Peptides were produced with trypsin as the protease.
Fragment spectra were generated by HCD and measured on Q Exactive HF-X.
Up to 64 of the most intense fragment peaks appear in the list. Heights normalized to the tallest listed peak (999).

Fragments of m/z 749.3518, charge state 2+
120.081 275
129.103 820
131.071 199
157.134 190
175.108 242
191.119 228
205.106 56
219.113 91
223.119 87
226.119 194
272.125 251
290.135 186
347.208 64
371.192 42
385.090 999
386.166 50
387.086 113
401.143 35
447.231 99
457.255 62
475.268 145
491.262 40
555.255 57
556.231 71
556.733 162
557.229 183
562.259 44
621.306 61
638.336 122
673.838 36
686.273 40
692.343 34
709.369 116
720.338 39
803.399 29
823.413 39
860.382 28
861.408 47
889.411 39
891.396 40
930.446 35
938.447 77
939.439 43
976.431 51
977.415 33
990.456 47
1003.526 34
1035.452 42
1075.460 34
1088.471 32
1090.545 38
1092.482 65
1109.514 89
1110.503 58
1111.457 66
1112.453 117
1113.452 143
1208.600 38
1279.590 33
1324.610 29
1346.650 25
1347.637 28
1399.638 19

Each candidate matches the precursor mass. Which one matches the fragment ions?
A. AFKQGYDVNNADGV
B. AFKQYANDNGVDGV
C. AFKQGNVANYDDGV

B: AFKQYANDNGVDGV. The matched b and y ions number 6 for A, 13 for B and 6 for C.

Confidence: 99%
Matched peaks: imm(F) 120.081, y3-H2O 272.125, y2 175.108, a2 191.119, y3 290.135, b4 475.268, b5 638.336, b6 709.369, b2 219.113, b10 1109.514, b8 938.447, b10-NH3 1092.482, b3 347.208, b4-H2O 457.255, b5-NH3 621.306, b10(2+) 555.255, internal-DNGV 386.166, b9-NH3 1035.452, y4-H2O 371.192, internal-KQYA 491.262, b7 823.413, internal-NDNG 401.143, b6-NH3 692.343, y12 1279.590, y9 860.382